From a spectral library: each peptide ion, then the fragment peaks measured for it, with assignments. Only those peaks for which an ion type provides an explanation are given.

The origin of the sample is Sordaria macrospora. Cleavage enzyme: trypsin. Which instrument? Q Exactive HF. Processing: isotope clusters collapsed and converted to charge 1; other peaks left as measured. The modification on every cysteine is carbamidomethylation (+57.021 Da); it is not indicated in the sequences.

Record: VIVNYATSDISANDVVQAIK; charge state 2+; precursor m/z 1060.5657
1044.57 | 100.00% <y10+>
1460.76 | 90.87% <y14+>
1531.80 | 70.80% <y15+>
1359.71 | 67.33% <y13+>
213.16 | 62.45% <b2+>
377.18 | 43.21% <int(VNY)>
1272.68 | 43.02% <y12+>
185.17 | 41.06% <a2+>
1157.66 | 38.99% <y11+>
459.29 | 37.70% <y4+>
558.36 | 36.52% <y5+>
214.12 | 28.52% <int(VN)>
957.54 | 28.34% <y9+>
278.11 | 27.27% <int(NY)>
589.34 | 26.25% <b5+>
349.15 | 25.12% <int(NYA)>
448.22 | 23.63% <int(VNYA)>
426.27 | 23.22% <b4+>
886.51 | 22.99% <y8+>
490.27 | 20.14% <int(IVNY)>
1694.87 | 19.08% <y16+>
312.23 | 18.33% <b3+>
657.43 | 17.81% <y6+>
331.23 | 17.70% <y3+>
327.20 | 16.76% <int(IVN)>
250.12 | 14.97% <int(NY-CO)>
643.34 | 12.17% <b6-NH3+>
442.27 | 11.88% <y4-NH3+>
772.46 | 11.54% <y7+>
660.37 | 10.28% <b6+>
147.11 | 9.81% <y1+>
260.20 | 9.63% <y2+>
963.48 | 9.20% <b9+>
572.31 | 8.74% <b5-NH3+>
441.28 | 8.19% <y4-H2O+>
299.17 | 6.24% <int(VQA)>
388.15 | 6.10% <int(SAND)>
1514.77 | 5.86% <y15-NH3+>
313.19 | 5.60% <int(QAI)>
450.20 | 5.56% <int(NYAT)>
1513.79 | 5.31% <y15-H2O+>
409.25 | 5.28% <b4-NH3+>
744.40 | 5.15% <b7-NH3+>
Match probability: 0.99